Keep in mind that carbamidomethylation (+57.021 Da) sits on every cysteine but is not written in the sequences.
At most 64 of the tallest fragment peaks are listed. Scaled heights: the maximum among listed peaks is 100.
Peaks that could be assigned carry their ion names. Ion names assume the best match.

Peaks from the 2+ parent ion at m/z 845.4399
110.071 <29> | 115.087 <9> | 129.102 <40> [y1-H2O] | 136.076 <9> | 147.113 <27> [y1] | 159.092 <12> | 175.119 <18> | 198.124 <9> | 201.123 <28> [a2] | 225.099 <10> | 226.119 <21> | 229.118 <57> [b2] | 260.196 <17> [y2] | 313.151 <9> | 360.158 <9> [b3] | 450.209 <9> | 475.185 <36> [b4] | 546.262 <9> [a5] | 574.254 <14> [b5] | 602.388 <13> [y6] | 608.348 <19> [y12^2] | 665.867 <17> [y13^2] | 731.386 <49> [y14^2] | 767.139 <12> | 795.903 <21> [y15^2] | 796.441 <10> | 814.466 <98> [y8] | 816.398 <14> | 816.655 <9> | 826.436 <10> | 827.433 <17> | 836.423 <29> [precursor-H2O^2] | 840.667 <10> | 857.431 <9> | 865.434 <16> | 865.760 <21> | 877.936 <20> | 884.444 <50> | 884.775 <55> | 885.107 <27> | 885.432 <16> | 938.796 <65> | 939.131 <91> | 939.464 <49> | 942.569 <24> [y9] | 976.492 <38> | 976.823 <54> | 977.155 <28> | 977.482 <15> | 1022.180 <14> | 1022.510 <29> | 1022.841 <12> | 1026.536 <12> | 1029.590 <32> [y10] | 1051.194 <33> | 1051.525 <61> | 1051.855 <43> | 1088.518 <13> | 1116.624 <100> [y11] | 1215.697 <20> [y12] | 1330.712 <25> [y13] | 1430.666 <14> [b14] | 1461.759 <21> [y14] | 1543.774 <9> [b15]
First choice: VEMDVSSKPDLSAALK
Chance of being right: 99%
Modified residues: none; Calculated mass: 1688.8655 Da; Error: -0.1 ppm; Intensity explained: 43%; Backbone bonds with an ion: 11 of 15; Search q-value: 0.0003; Source protein: Neurofilament light polypeptide (Nefl, P08551); Location: 245-260; Species: Mus musculus; Specificity: one end was not made by the enzyme

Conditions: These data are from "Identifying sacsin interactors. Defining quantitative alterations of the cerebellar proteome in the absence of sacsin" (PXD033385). Organisms in this study: Homo sapiens and Mus musculus. Recorded for this sample: strain: C57BL/6; material: cerebellum; genotype: Sacs knockout; extract: whole tissue lysate (8 M urea); method: Orbitrap Exploris 480. Digestion enzyme: trypsin. The fragments were produced by HCD.